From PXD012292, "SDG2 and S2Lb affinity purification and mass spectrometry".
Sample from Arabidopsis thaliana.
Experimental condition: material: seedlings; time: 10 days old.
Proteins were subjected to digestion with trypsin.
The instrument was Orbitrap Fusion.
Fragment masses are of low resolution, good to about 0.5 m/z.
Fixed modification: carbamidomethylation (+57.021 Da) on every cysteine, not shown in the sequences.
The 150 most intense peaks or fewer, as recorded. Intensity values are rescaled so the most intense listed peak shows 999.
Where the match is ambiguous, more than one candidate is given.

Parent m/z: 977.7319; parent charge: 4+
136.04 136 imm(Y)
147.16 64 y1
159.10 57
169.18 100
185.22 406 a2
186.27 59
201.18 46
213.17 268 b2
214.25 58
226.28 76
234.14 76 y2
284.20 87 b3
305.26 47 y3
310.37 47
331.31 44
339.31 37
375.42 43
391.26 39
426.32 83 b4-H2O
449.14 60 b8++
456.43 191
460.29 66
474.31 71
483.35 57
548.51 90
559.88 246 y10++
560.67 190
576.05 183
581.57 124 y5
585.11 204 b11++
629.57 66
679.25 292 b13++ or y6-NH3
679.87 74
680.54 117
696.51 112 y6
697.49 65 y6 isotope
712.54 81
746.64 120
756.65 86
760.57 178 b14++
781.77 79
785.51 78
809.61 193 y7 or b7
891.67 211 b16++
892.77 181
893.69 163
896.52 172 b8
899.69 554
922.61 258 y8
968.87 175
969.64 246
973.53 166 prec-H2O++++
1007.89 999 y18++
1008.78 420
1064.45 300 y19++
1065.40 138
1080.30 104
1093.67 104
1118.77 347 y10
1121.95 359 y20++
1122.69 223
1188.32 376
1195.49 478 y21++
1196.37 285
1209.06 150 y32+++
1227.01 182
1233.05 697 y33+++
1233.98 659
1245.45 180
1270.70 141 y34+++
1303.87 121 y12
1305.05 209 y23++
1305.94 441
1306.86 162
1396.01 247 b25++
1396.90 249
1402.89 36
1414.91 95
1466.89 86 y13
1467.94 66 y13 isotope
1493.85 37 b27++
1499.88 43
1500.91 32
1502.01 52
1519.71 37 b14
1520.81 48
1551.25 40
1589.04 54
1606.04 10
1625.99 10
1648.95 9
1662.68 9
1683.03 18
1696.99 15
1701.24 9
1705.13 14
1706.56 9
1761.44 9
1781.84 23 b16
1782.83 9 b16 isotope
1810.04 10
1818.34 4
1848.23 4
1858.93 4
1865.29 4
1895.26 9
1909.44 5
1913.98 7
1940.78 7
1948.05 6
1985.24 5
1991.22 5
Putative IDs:
1. VLACDLHSGQSMGYFDIPVDHVYGQPVILDYLASK, 99%
Modifications: only the fixed ones
Formula: C177H267N43O53S2
Monoisotopic mass: 3906.8961 Da
Mass error: +0.6 ppm
Intensity explained: 51%
Backbone bonds with an ion: 19 of 34
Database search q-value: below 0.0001
Neutral mass: 3906.898 Da
Residues the ladder does not order: C4-S8, G9-S11, G13-Y14, P18-V22, G24-Q25, P26-V27, Y31-L32